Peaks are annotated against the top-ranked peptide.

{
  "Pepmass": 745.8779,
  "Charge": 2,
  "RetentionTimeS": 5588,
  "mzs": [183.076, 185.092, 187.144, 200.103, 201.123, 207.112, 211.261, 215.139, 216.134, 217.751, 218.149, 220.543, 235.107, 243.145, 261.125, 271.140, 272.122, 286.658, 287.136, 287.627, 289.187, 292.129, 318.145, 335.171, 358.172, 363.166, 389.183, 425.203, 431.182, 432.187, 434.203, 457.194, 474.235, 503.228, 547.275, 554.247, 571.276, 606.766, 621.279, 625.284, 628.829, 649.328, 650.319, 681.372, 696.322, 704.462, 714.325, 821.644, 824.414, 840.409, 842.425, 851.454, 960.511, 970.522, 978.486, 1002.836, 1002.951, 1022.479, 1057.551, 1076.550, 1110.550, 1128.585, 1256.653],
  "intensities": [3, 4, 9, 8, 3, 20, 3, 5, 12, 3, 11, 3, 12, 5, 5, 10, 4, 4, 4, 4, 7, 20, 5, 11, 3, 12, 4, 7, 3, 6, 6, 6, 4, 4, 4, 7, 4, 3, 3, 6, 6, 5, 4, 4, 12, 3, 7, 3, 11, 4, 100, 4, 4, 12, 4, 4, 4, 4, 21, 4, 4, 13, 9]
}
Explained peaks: 200.103 is int. AGA; 201.123 is y2-17; 207.112 is a2; 216.134 is int. SK; 218.149 is y2; 235.107 is b2; 271.140 is int. AGAA; 272.122 is int. EAA; 287.136 is int. GAAS; 289.187 is y3; 292.129 is b3; 335.171 is a4; 363.166 is b4; 425.203 is int. PPTE; 434.203 is b5; 457.194 is int. PTEE; 503.228 is b6-18; 547.275 is y5; 554.247 is int. PPTEE; 625.284 is int. PPTEEA; 628.829 is y13^2; 649.328 is b7; 824.414 is y8-18; 842.425 is y8; 970.522 is y9; 1057.551 is y10; 1128.585 is y11; 1256.653 is y13
Top hit: YAGAASKPPTEEAAK
Certainty: firm, 99%
Mods: none
Elemental formula: C65H103N17O23
Monoisotopic mass: 1489.7413 Da
Error: -0.0 ppm
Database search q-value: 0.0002
Species: Chlorobaculum tepidum
Peptide ends: one end was not made by the enzyme
Order taken from the database: Y1-A2, P8-T10, A14-K15

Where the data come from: The sample originates from Chlorobaculum tepidum TLS. The protease used was trypsin. Fragmentation: HCD.